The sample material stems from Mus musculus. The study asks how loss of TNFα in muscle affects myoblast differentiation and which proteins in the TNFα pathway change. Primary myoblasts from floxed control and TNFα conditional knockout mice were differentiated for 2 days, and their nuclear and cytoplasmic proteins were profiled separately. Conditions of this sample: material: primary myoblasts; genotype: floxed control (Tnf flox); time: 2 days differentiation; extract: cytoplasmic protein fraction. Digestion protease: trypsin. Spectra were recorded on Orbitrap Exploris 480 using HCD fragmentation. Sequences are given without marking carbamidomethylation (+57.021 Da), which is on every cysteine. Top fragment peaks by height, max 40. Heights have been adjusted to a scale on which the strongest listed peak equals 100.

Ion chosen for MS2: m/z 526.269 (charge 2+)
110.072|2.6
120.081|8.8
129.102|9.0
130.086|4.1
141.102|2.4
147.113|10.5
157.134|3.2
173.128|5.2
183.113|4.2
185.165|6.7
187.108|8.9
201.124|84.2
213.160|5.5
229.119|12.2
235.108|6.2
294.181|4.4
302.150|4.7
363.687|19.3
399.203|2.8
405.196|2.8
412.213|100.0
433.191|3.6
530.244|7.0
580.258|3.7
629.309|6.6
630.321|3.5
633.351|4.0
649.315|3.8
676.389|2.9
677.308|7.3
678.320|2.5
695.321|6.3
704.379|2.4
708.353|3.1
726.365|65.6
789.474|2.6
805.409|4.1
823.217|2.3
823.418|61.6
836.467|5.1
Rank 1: DLPPGFMFK - 0.99
Theoretical neutral mass: 1050.5208 Da; Matched intensity: 82%; Protein match: Myc box-dependent-interacting protein 1 (Bin1, O08539); Taxon: Mus musculus; Measured neutral mass: 1050.523 Da; Peptide ends: one end was not made by the enzyme; Order not shown by the fragments: D1-L2, G5-M7
Fragment assignments: imm F (120.081), y1-H2O (129.102), y1-NH3 (130.086), y1 (147.113), a2 (201.124), b2 (229.119), y2 (294.181), internal PGF (302.150), y6^2+ (363.687), internal PPGF (399.203), y7^2+ (412.213), internal PGFM (433.191), internal PPGFM (530.244), internal PGFMF (580.258), y5 (629.309), internal PPGFMF (677.308), y6 (726.365), y7 (823.418)